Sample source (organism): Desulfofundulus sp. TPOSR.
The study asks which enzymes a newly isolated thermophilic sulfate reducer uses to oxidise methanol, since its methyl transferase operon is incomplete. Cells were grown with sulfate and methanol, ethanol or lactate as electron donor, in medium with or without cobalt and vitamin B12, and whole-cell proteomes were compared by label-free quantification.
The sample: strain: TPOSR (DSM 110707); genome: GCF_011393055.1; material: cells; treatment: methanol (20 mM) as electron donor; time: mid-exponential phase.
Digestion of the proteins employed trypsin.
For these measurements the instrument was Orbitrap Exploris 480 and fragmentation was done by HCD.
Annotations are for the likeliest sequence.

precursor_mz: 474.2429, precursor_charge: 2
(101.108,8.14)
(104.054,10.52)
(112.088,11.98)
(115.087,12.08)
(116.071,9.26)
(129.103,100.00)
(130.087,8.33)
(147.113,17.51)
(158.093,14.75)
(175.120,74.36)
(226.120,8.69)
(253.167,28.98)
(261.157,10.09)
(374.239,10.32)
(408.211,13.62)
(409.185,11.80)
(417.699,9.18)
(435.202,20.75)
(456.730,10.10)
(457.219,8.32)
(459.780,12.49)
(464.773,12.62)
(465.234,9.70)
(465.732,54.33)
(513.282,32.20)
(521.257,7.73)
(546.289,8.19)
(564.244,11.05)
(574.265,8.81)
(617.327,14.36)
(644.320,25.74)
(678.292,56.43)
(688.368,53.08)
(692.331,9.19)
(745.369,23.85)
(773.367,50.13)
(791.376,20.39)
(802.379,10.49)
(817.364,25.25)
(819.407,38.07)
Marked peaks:
ion	m/z
y1+	175.12
y3+	435.20
y4+	564.24
y5+	678.29
y6++	417.70
b4+	513.28
b5+	644.32
b6+	773.37
y1-NH3+	158.09
y6-NH3+	817.36
y6-NH3++	409.19
b2-NH3+	253.17
a6+	745.37
parent-H2O++	465.23
parent-NH3++	465.73
Imm-M	104.05
Imm-R-NH3	112.09
Suggested sequence: LRNEMER, near certain
Error: +6.1 ppm
Backbone bonds with an ion: 6 of 6
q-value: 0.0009
Neutral mass: 946.471 Da
Order not fixed by the main ion series: none